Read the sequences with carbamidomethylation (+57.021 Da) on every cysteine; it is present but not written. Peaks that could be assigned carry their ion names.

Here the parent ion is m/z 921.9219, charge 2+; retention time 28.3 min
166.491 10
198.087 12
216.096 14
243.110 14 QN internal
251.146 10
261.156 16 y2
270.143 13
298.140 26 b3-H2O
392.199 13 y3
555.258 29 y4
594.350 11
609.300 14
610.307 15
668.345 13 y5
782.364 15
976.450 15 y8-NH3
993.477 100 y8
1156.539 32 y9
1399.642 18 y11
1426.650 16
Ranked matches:
1. DSIQNEYPNNLYMNK - 0.99
Mods: none | Mass error: +2.1 ppm | Matched intensity: 68% | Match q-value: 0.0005 | Precursor neutral mass: 1841.829 Da | Residues whose order the peaks leave open: D1-Q4, N5-E6, P8-N10, N14-K15

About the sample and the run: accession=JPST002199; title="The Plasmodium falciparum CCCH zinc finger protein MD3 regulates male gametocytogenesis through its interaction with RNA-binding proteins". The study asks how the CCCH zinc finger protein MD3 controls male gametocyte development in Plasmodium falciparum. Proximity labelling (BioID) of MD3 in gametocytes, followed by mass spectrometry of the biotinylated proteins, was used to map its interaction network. Sample details: organism: Plasmodium falciparum. Protease used: trypsin. Fragmentation was done with HCD.